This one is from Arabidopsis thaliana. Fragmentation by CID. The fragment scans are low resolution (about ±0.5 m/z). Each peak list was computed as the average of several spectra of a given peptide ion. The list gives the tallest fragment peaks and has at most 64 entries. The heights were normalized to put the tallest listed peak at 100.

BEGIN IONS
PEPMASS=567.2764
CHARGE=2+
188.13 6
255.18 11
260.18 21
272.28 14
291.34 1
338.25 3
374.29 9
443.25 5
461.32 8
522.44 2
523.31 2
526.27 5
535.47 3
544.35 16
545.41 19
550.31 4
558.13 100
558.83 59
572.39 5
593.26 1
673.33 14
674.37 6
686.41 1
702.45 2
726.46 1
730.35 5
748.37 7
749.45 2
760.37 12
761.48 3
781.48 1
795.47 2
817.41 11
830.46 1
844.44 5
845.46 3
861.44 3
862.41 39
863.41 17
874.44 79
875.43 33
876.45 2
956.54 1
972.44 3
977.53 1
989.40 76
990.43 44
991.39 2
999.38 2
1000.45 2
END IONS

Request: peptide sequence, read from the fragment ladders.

For precursor m/z 567.2764 and charge 2+: neutral mass 1132.538 Da.

y series | from C-terminus | start H2O + H+ (19.018):
y2 272.28: +253.26 = a gap that could be P + R
y4 572.39: +300.11 = a gap that could be H + Y, or N + W
y5 673.33: +100.94 = T
y6 760.37: +87.04 = S
y7 817.41: +57.04 = G
y8 874.44: +57.03 = G
Step from the final y ion to the whole peptide (MH+): 259.11 = D with the terminal +144.10

b series, N-terminal end first, starting from the mass of a proton (1.007):
b1 260.18: +259.17 = D with the terminal +144.10
b(n) 374.29: +114.11 = perhaps N, or G + G
b(n) 461.32: +87.03 = S
b(n) 748.37: +287.05 = a gap that could be M + R, or T + W
b(n) 862.41: +114.04 = N
Delta (MH+ - H2O - last b): 253.12 = a gap that could be P + R

From b 748.37, y 572.39 and the neutral mass: 186.21 = W

Putting the steps together: [iTRAQ4plex]-DGGSTWN{253.26}. This is not a full sequence.

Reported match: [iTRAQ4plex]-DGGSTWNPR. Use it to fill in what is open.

PR accounts for the 253.26 gap (calc. 253.154).
Total: 1132.538 Da calculated, 1132.538 Da from the precursor.

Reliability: 0.99
Fragment assignments: 255.18 (y2-NH3); 260.18 (b1); 272.28 (y2); 374.29 (b3); 443.25 (b4-H2O); 461.32 (b4); 544.35 (b5-H2O); 558.13 (prec-H2O++); 572.39 (y4); 673.33 (y5); 674.37 (y5 13C); 730.35 (b6-H2O); 748.37 (b6); 749.45 (b6 13C); 760.37 (y6); 761.48 (y6 13C); 817.41 (y7); 844.44 (b7-H2O); 862.41 (b7); 863.41 (b7 13C); 874.44 (y8); 875.43 (y8 13C)